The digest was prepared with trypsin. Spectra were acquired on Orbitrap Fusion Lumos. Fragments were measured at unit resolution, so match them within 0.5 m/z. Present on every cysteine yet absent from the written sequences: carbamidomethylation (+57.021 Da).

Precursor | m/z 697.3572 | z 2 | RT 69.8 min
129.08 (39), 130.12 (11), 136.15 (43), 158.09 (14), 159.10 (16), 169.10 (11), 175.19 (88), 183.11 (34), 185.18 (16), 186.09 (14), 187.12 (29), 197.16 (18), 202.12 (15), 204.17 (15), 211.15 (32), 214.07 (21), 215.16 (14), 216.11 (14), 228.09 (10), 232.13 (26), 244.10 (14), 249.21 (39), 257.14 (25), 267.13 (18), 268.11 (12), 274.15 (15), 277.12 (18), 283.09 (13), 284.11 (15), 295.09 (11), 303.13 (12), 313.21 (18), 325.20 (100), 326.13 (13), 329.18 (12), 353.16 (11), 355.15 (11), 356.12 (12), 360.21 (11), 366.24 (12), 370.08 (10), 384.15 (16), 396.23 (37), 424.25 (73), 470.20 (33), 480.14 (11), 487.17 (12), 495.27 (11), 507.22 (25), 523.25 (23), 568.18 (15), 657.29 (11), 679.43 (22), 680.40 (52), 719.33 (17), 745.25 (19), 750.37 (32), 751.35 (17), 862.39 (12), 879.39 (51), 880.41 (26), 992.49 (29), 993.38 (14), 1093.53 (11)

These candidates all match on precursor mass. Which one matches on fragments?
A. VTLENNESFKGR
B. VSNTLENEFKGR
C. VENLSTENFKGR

Option B.

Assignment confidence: 0.99
Identified fragments:
158.09,y1-NH3
159.10,a2
169.10,b2-H2O
175.19,y1
187.12,b2
214.07,y2-H2O
232.13,y2
283.09,b3-H2O
284.11,b3-NH3
360.21,y3
384.15,b4-H2O
487.17,a5
507.22,y4
750.37,y6
751.35,y6 isotope
862.39,y7-NH3
879.39,y7
880.41,y7 isotope
992.49,y8
993.38,y8 isotope
1093.53,y9